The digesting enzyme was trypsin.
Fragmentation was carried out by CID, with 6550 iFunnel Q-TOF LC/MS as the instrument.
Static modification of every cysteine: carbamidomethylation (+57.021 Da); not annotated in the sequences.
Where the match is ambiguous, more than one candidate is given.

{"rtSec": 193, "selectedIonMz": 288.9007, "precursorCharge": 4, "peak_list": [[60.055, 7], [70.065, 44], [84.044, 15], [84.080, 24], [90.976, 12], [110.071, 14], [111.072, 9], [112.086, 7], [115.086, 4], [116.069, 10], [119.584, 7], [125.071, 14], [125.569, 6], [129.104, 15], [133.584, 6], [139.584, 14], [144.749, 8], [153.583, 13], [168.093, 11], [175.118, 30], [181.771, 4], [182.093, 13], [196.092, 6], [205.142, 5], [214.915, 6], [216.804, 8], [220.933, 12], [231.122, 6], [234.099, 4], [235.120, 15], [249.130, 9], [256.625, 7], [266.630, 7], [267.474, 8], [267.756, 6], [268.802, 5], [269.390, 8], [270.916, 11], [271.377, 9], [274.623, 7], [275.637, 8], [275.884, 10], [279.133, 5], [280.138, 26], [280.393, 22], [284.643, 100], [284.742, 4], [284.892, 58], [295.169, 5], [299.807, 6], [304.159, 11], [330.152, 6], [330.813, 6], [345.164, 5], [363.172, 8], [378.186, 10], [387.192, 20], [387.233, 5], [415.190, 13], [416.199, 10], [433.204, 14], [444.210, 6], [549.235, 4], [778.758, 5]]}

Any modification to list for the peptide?
No.

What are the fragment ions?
{"175.118": "y1+ +R", "304.159": "y2+ +E", "433.204": "y3+ +E", "274.623": "y4++ +D", "387.192": "y6++ +PK", "444.210": "y8++ +GG", "133.584": "b2++ +KH", "415.190": "y3-H2O+", "330.152": "y5-NH3++", "378.186": "y6-H2O++", "249.130": "b2-NH3+", "125.071": "b2-NH3++", "153.583": "b3-NH3++", "363.172": "b4-NH3+", "182.093": "b4-NH3++", "284.643": "precursor-NH3++++", "70.065": "P immonium", "84.044": "E-H2O immonium", "84.080": "K-NH3 immonium", "110.071": "H immonium", "112.086": "R-NH3 immonium", "284.892": "precursor-NH3++++ isotope"}

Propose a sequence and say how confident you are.
* KHGGPKDEER: 0.99